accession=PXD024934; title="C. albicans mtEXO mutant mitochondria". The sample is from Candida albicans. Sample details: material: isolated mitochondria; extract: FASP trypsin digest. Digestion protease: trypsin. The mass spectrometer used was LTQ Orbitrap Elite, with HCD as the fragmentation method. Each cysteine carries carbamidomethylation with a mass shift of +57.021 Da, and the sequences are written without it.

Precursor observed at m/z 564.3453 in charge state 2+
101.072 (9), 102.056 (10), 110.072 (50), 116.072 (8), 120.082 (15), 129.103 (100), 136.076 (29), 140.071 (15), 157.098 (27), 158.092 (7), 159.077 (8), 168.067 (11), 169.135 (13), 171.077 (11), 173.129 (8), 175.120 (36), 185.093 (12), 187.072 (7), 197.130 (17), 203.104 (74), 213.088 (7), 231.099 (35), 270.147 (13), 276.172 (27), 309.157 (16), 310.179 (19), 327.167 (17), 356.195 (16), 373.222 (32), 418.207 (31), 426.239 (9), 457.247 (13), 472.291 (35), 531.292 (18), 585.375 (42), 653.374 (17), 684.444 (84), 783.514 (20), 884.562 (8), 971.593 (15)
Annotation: {"y1 +R": 175.120, "y2 +T": 276.172, "y3 +P": 373.222, "y4 +V": 472.291, "y5 +L": 585.375, "y6 +V": 684.444, "y7 +V": 783.514, "y8 +T": 884.562, "y9 +S": 971.593, "b2 +GV": 157.098, "y1-NH3": 158.092, "y3-NH3": 356.195, "b4-H2O": 327.167, "b5-H2O": 426.239, "a2": 129.103, "internal VP-CO": 169.135, "internal VP": 197.130}
Peptide matches: {"GVSTVVLVPTR": "very high, 99%"}
Matched intensity: 54%
Cleavages seen: 9 of 10
Species: Candida albicans
Measured neutral mass: 1126.676 Da